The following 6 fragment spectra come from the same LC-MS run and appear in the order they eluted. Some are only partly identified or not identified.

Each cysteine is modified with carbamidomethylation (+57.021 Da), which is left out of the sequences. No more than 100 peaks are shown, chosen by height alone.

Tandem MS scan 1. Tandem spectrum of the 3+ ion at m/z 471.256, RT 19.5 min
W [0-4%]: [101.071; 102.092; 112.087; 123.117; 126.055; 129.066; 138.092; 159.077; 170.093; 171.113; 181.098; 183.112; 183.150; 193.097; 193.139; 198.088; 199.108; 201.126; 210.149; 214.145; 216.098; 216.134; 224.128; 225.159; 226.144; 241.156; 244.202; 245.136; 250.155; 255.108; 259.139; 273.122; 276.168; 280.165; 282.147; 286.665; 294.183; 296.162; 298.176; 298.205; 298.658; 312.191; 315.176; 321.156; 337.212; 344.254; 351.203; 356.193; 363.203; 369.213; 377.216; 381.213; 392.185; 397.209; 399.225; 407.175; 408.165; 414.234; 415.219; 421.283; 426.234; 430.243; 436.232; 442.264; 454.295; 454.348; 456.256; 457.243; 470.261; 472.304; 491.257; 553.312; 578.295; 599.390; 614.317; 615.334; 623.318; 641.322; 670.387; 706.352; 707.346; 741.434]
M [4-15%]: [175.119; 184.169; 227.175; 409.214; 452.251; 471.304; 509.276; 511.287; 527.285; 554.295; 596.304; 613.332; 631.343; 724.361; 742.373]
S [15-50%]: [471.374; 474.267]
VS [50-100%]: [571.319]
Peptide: TPLSAGSQVPPTTR (very strong, 99%)
Fragment ions: {"571.319": "y5", "474.267": "y4", "596.304": "b7-H2O", "527.285": "b6", "509.276": "b6-H2O", "724.361": "b8-H2O", "554.295": "y5-NH3", "742.373": "b8", "452.251": "b5-H2O", "175.119": "y1", "614.317": "b7", "312.191": "b3", "457.243": "y4-NH3", "199.108": "b2", "377.216": "y3", "101.071": "immonium Q", "171.113": "a2", "399.225": "b4", "553.312": "y5-H2O", "670.387": "y6", "129.066": "internal AG", "381.213": "b4-H2O", "294.183": "b3-H2O", "456.256": "y4-H2O", "216.098": "internal SQ", "298.176": "internal PLS", "259.139": "y2-NH3", "280.165": "internal PLS-H2O", "198.088": "internal SQ-H2O", "369.213": "internal PLSA", "276.168": "y2", "426.234": "internal PLSAG", "397.209": "internal PPTT", "159.077": "internal SA", "255.108": "internal GSQ-H2O", "181.098": "b2-H2O", "112.087": "immonium R-NH3", "273.122": "internal GSQ", "296.162": "internal PPT"}

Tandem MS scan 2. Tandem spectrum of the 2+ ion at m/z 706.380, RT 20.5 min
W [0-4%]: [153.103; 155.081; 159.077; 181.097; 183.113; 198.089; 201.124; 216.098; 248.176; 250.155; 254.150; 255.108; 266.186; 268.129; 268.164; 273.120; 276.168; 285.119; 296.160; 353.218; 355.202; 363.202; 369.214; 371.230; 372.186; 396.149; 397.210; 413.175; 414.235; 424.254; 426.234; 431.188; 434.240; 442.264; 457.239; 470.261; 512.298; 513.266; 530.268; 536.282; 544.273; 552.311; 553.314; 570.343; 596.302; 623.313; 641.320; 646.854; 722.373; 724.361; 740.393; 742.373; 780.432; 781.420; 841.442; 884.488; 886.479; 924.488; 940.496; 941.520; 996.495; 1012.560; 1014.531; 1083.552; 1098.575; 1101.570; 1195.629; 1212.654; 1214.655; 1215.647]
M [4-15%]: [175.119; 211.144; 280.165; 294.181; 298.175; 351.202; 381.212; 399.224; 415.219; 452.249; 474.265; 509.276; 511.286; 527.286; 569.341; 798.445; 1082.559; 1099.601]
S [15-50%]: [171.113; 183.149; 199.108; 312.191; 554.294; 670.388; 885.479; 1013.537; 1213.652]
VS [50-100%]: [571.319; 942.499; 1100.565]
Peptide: TPLSAGSQVPPTTR (very strong, 99%)
Fragment ions: {"571.319": "y5", "1100.565": "y11", "942.499": "y9", "1013.537": "y10", "171.113": "a2", "199.108": "b2", "554.294": "y5-NH3", "1213.652": "y12", "885.479": "y8", "670.388": "y6", "312.191": "b3", "183.149": "internal PL-CO", "798.445": "y7", "294.181": "b3-H2O", "381.212": "b4-H2O", "211.144": "internal PL", "399.224": "b4", "175.119": "y1", "452.249": "b5-H2O", "474.265": "y4", "298.175": "internal PLS", "280.165": "internal PLS-H2O", "527.286": "b6", "1082.559": "y11-H2O", "509.276": "b6-H2O", "553.314": "y5-H2O", "724.361": "b8-H2O", "1214.655": "y12 M+1", "369.214": "internal PLSA", "781.420": "y7-NH3", "216.098": "internal SQ", "1014.531": "y10 M+1", "742.373": "b8", "181.097": "b2-H2O", "276.168": "y2", "201.124": "internal LS", "886.479": "y8 M+1", "183.113": "internal LS-H2O", "924.488": "y9-H2O", "159.077": "internal SA", "780.432": "y7-H2O", "470.261": "b5", "296.160": "internal PPT", "273.120": "internal GSQ", "1101.570": "y11 M+1", "596.302": "b7-H2O", "457.239": "y4-NH3", "434.240": "y8-H2O^2+", "426.234": "internal PLSAG", "371.230": "a4", "397.210": "internal PPTT", "646.854": "y13-H2O^2+", "442.264": "a5", "513.266": "internal PLSAGS", "372.186": "internal GSQV", "255.108": "internal GSQ-H2O", "841.442": "b9", "198.089": "internal SQ-H2O"}

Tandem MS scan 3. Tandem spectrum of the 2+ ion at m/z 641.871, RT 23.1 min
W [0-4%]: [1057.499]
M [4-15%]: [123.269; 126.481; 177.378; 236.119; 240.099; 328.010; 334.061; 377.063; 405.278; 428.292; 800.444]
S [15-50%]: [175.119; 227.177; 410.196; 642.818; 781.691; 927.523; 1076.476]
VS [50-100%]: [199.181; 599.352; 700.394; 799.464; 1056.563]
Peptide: IIEQVTPVVER (very strong, 99%)
Fragment ions: {"1056.563": "y9", "199.181": "a2", "799.464": "y7", "599.352": "y5", "700.394": "y6", "175.119": "y1", "227.177": "b2", "927.523": "y8"}

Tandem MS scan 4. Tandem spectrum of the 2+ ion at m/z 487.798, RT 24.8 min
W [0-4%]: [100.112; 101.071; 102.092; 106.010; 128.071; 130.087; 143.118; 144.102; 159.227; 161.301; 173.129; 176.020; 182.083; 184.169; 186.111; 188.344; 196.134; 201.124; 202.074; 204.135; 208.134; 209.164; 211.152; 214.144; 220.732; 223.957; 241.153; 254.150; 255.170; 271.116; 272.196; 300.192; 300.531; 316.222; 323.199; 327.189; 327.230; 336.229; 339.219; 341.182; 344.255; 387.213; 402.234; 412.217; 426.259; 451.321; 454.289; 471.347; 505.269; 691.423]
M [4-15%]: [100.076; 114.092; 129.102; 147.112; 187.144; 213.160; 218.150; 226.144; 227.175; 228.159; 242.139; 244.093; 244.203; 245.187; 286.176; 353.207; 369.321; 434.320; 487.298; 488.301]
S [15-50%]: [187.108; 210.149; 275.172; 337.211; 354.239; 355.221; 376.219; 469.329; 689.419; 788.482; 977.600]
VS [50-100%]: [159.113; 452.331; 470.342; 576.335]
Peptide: SVVLSITGAK (strong, 95%)
Fragment ions: {"159.113": "a2", "576.335": "y6", "187.108": "b2", "788.482": "y8", "689.419": "y7", "376.219": "y4", "275.172": "y3", "129.102": "y1-H2O", "147.112": "y1", "218.150": "y2", "286.176": "b3", "201.124": "y2-NH3", "130.087": "y1-NH3", "300.192": "internal VLS"}

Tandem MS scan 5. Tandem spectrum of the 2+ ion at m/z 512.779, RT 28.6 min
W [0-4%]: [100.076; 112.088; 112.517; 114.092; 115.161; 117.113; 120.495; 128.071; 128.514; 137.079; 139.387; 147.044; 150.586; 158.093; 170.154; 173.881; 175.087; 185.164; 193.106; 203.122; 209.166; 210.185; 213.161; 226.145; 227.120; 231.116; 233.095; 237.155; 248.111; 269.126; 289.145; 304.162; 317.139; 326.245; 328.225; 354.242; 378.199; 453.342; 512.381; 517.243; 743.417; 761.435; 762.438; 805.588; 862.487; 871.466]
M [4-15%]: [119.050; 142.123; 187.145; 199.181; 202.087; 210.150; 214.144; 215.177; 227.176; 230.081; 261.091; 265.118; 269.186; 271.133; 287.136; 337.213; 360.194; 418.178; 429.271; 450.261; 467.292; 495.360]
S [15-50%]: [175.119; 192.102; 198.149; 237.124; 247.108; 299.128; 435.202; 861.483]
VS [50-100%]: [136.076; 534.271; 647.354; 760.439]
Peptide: YTLLVMER (very strong, 99%)
Fragment ions: {"760.439": "y6", "136.076": "immonium Y", "647.354": "y5", "534.271": "y4", "861.483": "y7", "247.108": "b2-H2O", "237.124": "a2", "175.119": "y1", "435.202": "y3", "227.176": "internal LL", "360.194": "b3-H2O", "265.118": "b2", "418.178": "y3-NH3", "199.181": "internal LL-CO", "287.136": "y2-NH3", "261.091": "internal ME", "304.162": "y2", "213.161": "internal LV", "862.487": "y7 M+1", "158.093": "y1-NH3", "517.243": "y4-NH3", "743.417": "y6-NH3", "185.164": "internal LV-CO", "326.245": "internal LLV", "233.095": "internal ME-CO", "137.079": "immonium Y M+1", "378.199": "b3", "328.225": "internal TLL", "231.116": "internal VM", "203.122": "internal VM-CO", "112.088": "immonium R-NH3", "761.435": "y6 M+1", "248.111": "b2-H2O M+1", "762.438": "y6 M+2"}

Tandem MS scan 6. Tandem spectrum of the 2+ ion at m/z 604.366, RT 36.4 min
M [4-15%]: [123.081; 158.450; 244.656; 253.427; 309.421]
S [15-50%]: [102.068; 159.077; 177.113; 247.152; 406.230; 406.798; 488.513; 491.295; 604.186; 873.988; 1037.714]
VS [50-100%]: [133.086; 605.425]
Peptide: no confident match

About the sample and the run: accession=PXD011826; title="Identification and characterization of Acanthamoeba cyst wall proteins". The sample comes from Acanthamoeba castellanii str. Neff. Experimental condition: strain: Neff; material: purified mature cyst walls. Enzyme used for proteolysis: trypsin.